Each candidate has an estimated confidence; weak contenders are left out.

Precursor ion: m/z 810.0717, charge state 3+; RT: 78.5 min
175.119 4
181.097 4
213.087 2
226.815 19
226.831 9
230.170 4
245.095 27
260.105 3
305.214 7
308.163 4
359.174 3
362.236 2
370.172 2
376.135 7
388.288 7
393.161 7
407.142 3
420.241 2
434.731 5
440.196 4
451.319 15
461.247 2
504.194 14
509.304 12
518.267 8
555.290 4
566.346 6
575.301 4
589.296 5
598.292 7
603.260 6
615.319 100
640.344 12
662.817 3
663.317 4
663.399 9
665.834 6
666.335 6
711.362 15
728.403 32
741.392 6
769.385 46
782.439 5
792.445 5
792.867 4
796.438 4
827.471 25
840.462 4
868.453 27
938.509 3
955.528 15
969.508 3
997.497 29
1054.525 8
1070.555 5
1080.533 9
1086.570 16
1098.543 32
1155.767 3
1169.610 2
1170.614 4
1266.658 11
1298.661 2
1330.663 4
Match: [TMTpro]-GFMEVETP[Oxidation]MMQVIPGGASAR
Assignment confidence: 65%
Alternative assignments: [TMTpro]-GFMEVETPM[Oxidation]MQVIPGGASAR (35%)
The peaks do not settle the modification site.
Neutral mass: 2427.193 Da
Fragment annotation under the best match: y1 175.119; internal P[Oxidation]M 245.095; internal MQ 260.105; cleaved tag 305.214; y7++ 308.163; internal MQV 359.174; b1 362.236; internal PGGAS 370.172; internal P[Oxidation]MM 376.135; y5 461.247; internal P[Oxidation]MMQ 504.194; b2 509.304; y6 518.267; y7-NH3 598.292; internal P[Oxidation]MMQV 603.260; y7 615.319; b3 640.344; y13++ 665.834; y13++ isotope 666.335; y8 728.403; a4 741.392; b4 769.385; y9 827.471; a5 840.462; b5 868.453; y10-NH3 938.509; y10 955.528; a6 969.508; b6 997.497; a7 1070.555; b7-H2O 1080.533; y11 1086.570; b7 1098.543; y13 1330.663

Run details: Digestion of the proteins employed trypsin. The instrument in this experiment was Orbitrap Fusion Lumos.